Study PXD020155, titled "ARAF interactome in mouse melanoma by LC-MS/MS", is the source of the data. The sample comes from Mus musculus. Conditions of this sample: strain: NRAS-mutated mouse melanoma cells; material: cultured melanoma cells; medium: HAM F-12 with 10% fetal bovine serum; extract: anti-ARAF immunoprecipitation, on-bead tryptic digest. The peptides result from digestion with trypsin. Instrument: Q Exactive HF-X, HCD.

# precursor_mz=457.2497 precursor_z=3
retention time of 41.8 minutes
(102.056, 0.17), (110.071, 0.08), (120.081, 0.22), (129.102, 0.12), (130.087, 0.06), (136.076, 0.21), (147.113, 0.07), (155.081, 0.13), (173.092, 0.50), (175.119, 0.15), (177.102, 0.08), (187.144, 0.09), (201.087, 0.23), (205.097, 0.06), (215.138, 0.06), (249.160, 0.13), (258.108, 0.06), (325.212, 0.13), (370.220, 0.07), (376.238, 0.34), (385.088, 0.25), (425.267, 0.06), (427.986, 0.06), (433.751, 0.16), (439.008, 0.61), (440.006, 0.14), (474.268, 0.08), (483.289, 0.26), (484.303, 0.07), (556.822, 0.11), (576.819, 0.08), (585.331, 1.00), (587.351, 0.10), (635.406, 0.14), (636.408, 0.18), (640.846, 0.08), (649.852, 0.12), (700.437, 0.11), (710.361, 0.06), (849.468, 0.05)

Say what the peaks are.
E immonium 102.06
H immonium 110.07
F immonium 120.08
a2 173.09
y1 175.12
int. GF-CO 177.10
b2 201.09
int. GF 205.10
b3 258.11
y6^2 376.24
y7^2 433.75
y8^2 483.29
y9^2 556.82
y10-NH3^2 576.82
y10^2 585.33
y11-H2O^2 640.85
y11^2 649.85
y7-NH3 849.47

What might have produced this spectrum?
AEGFVDALHRVR
Confidence in the match: 99%

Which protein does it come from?
Far upstream element (FUSE) binding protein 3 (Fubp3, Q3TIX6), residues 16 to 27.

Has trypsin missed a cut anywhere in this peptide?
The chain stayed uncut after R10, which makes 1.

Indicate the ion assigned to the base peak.
The identity of the m/z 585.331 peak is y10^2: the last 10 residues (GFVDALHRVR), charge 2+.

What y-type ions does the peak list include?
y1, y6, y7, y8, y9, y10 and y11.